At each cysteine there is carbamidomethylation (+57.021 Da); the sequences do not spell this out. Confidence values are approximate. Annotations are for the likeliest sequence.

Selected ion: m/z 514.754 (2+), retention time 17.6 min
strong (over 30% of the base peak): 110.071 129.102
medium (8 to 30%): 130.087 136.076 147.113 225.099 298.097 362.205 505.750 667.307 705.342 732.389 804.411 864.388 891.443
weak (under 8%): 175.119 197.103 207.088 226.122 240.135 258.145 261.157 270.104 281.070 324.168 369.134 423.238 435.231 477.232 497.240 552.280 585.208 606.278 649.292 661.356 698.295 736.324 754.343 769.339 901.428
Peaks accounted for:
m/z 147.113: y1 +K
m/z 362.205: y3 +SQ
m/z 477.232: y4 +D
m/z 606.278: y5 +E
m/z 705.342: y6 +V
m/z 804.411: y7 +V
m/z 891.443: y8 +S
m/z 225.099: b2 +HS
m/z 324.168: b3 +V
m/z 423.238: b4 +V
m/z 552.280: b5 +E
m/z 667.307: b6 +D
m/z 754.343: b7 +S
m/z 129.102: y1-H2O
m/z 130.087: y1-NH3
m/z 258.145: y2-NH3
m/z 207.088: b2-H2O
m/z 649.292: b6-H2O
m/z 736.324: b7-H2O
m/z 864.388: b8-H2O
m/z 197.103: a2
m/z 505.750: precursor-H2O^2+
m/z 110.071: Imm-H
Call: HSVVEDSQK
Chance of being right: 0.99
Calculated monoisotopic mass: 1027.4934 Da | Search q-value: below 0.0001 | Observed mass: 1027.493 Da | Order not shown by the fragments: none

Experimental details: Material from Bombyx mori was analysed. Experimental condition: material: whole animal; time: pupa, day 3 post-pupation; stage: pupa. Cleavage enzyme: trypsin. Which instrument and fragmentation? Orbitrap Exploris 480 and HCD.